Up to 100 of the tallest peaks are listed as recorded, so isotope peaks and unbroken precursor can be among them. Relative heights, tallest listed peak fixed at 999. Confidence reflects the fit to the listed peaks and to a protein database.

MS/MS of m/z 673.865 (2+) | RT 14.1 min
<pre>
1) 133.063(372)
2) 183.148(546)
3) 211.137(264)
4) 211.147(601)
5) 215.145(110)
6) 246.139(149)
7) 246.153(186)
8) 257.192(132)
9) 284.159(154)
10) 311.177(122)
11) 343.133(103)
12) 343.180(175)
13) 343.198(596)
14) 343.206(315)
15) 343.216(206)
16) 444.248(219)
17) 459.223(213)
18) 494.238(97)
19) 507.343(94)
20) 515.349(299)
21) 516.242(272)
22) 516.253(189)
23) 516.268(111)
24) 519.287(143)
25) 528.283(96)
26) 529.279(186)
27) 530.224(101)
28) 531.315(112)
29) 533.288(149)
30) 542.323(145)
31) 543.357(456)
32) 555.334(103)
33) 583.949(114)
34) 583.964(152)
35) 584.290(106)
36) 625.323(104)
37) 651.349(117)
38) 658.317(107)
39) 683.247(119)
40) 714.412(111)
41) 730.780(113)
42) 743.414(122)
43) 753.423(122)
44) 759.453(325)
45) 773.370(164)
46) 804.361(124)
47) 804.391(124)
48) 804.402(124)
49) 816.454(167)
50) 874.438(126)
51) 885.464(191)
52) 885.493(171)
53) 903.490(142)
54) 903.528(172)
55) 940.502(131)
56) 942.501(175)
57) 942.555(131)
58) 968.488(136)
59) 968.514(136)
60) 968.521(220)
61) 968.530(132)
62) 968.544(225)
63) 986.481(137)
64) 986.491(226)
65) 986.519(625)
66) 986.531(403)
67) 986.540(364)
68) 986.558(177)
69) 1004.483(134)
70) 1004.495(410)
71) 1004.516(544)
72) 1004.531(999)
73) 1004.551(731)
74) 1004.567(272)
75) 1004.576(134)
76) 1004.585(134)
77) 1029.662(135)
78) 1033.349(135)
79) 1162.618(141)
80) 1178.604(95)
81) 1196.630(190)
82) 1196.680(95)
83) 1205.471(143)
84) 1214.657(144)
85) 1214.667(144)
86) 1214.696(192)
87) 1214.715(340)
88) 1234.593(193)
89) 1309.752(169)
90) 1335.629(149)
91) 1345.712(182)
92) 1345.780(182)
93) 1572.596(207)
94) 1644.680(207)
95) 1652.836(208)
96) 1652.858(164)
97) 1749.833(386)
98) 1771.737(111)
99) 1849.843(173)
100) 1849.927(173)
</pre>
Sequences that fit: {"KSTLITDGSTPIN": "99%"}
Theoretical neutral mass: 1345.7089 Da | Explained intensity: 23% | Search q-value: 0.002 | Protein: Major vault protein (MVP, Q14764) | Organism: Homo sapiens | Measured neutral mass: 1345.715 Da | Order not shown by the fragments: K1-I5, T6-D7
Assignments:
- 133.063: y1
- 246.139: y2
- 343.198: y3
- 444.248: y4
- 494.238: b10-NH3++
- 543.357: b5
- 759.453: b7
- 804.361: y8
- 816.454: b8
- 885.464: b9-H2O
- 903.490: b9
- 986.519: b10-H2O
- 1004.531: b10
- 1196.630: b12-H2O
- 1214.667: b12

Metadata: The sample was obtained from Homo sapiens. The sample: run type: fraction series; strain: IHW09063; material: HLA-homozygous B lymphoblastoid cells; medium: RPMI with 15% fetal bovine serum and sodium pyruvate; extract: HLA-DQ-bound peptides (SPVL3 antibody affinity eluate); fraction: RP-HPLC fraction 18. The peptides were not produced by a protease digestion step. Acquisition was done on TripleTOF 5600.